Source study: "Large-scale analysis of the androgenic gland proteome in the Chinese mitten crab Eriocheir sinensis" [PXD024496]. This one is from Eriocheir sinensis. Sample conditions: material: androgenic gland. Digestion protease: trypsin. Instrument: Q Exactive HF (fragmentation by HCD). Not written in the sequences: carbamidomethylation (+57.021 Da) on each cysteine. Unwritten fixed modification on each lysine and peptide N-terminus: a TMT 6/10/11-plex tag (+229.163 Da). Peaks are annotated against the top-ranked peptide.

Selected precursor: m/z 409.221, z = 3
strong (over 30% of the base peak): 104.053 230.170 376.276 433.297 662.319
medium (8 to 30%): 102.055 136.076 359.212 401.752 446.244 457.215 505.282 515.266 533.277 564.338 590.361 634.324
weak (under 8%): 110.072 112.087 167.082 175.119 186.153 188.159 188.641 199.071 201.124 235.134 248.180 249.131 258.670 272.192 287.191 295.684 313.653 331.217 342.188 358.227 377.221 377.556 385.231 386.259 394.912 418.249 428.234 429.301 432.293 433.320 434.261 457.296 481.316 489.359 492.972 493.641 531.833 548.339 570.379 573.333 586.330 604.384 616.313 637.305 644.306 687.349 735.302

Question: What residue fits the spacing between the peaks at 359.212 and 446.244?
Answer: Delta = 87.032; match: serine (S) (residue mass 87.032).

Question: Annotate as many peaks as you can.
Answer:
376.276	y1 +K
188.641	y1++
433.297	y2 +G
564.338	y3 +M
359.212	b1 +E
446.244	b2 +S
533.277	b3 +S
662.319	b4 +E
428.234	b2-H2O
515.266	b3-H2O
644.306	b4-H2O
331.217	a1
418.249	a2
505.282	a3
634.324	a4
102.055	Imm-E
104.053	Imm-M
230.170	tag ion

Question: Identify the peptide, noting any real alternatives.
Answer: ESSEMGK
Est. probability: 0.95
Could also be: none close

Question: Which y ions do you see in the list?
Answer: y1, y2 and y3.

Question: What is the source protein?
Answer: Elongation factor 1-alpha (A0A2D1N515), residues 45 to 51.

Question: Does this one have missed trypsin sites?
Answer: Count: 0.

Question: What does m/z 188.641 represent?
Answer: The peak at m/z 188.641 is the ion y1++, which here means the last residue (K), charge 2+.